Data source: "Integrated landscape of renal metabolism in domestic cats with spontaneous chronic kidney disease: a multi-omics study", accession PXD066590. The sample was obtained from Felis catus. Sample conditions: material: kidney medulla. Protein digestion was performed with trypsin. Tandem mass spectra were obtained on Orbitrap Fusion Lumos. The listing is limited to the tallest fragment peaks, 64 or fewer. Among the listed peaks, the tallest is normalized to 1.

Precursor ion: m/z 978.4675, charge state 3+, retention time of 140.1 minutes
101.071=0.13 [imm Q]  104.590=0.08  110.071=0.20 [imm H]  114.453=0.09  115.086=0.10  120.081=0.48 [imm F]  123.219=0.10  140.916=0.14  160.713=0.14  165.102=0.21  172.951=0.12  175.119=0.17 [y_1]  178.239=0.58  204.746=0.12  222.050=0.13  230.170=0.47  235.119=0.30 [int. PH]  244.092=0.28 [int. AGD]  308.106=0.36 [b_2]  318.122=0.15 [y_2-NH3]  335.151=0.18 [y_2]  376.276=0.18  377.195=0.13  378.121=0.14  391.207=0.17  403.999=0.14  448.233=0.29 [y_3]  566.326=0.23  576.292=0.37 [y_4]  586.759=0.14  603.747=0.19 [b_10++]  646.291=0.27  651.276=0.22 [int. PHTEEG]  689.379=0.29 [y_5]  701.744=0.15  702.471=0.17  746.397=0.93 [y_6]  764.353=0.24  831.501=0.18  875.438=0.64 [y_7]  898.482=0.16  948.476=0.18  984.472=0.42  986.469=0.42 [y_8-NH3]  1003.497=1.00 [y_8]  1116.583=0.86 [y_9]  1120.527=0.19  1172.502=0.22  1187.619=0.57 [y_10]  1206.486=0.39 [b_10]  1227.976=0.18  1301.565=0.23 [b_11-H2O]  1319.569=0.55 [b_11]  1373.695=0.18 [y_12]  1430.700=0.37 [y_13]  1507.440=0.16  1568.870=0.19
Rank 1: FC(+57.02)FTPHTEEGLLAGDAALQEGLQLC(+57.02)R (99%)
Elemental formula: C127H197N35O41S2
Calculated mass: 2932.3848 Da
Explained intensity: 61%
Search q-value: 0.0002
Protein's organism: Felis catus
Residues whose order the peaks leave open: F1-C2, F3-G10, L12-A13, D15-A16